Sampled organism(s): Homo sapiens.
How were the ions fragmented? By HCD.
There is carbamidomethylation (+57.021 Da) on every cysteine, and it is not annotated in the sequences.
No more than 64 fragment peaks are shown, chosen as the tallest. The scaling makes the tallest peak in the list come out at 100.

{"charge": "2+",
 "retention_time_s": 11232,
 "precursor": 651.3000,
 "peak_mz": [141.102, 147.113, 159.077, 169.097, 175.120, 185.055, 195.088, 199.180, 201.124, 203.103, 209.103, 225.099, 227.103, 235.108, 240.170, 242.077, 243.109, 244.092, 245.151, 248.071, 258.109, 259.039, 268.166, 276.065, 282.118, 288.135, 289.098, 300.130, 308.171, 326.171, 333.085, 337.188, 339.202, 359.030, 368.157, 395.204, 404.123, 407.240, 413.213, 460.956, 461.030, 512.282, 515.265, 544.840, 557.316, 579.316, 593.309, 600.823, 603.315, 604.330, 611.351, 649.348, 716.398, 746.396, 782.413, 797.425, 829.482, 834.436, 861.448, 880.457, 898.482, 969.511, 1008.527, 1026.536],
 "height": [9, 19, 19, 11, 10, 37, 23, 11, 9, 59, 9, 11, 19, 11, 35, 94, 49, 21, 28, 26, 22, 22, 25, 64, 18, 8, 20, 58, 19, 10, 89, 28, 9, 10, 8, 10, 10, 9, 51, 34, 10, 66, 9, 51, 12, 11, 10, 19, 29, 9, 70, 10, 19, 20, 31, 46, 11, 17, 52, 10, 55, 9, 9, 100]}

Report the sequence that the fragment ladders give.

Precursor m/z 651.3000, charge 2+, neutral mass 1300.585 Da.

From a start of water plus a proton (19.018), the y ions read from the C-terminal end:
y2 243.109: +224.091 = a gap (could be H + S, in either order)
y3 300.130: +57.021 = G
y4 413.213: +113.083 = L/I
y5 512.282: +99.069 = V
y6 611.351: +99.069 = V
y7 797.425: +186.074 = W
y8 898.482: +101.057 = T
y9 969.511: +71.029 = A
y10 1026.536: +57.025 = G
Between the last y ion and the whole peptide (MH+): 275.06 = a gap (could be C(+57.02) + D, in either order)

b ladder (N-terminus first), start = proton (1.007):
b2 276.065: +275.058 = a gap (could be C(+57.02) + D, in either order)
b3 333.085: +57.020 = G
b4 404.123: +71.038 = A

The steps fix [275.058]GATWVVLG[224.091], where a mass stands for residues that they leave open. Each L may be isoleucine.

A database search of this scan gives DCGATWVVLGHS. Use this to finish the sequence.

- DC[+57.0215]: calculated 275.058, observed 275.058
- HS: calculated 224.091, observed 224.091
Peptide mass: 1300.587 Da (calculated).

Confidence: 0.99
Fragment ions:
- 1026.536: y10
- 333.085: b3
- 611.351: y6
- 512.282: y5
- 276.065: b2
- 300.130: y3
- 898.482: y8
- 413.213: y4
- 243.109: y2
- 797.425: y7
- 248.071: a2
- 195.088: internal GH
- 289.098: internal CGA
- 308.171: internal LGH
- 282.118: y3-H2O
- 225.099: y2-H2O
- 395.204: y4-H2O
- 404.123: b4
- 969.511: y9
- 1008.527: y10-H2O
- 407.240: internal VLGH
- 288.135: internal TW